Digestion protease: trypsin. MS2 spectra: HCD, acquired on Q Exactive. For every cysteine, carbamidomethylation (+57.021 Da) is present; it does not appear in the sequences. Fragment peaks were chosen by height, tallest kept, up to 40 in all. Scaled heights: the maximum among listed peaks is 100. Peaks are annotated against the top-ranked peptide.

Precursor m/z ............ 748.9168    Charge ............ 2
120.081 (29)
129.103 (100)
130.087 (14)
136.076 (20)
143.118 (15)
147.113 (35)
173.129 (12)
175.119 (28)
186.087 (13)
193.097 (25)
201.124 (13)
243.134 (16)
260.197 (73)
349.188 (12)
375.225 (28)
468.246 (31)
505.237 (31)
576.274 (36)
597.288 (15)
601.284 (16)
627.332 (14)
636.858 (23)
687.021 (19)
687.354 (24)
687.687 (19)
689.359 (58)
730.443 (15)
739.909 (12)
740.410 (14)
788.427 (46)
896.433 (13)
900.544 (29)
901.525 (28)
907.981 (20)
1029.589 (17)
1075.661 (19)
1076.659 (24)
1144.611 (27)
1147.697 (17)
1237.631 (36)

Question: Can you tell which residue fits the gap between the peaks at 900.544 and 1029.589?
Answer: The difference is 129.045, which corresponds to glutamate (E), residue mass 129.043.

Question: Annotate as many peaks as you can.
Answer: y1-H2O = 129.10, y1-NH3 = 130.09, y1 = 147.11, y2 = 260.20, y3 = 375.23, b4 = 468.25, b5 = 597.29, y11(2+) = 636.86, y6 = 730.44, precursor-H2O(2+) = 739.91, precursor-H2O(2+)+i = 740.41, b8 = 896.43, y8 = 900.54, y9 = 1029.59, y10 = 1144.61, b11 = 1237.63

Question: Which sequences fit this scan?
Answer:
- [Gln->pyro-Glu]-QIKDEGIELIDLK (confidence 99%)
Looks chimeric with: AVCQAAEQANADLLVIASQDR (3+), giving y1 = 175.12, y4 = 505.24, y5 = 576.27, y6 = 689.36, y7 = 788.43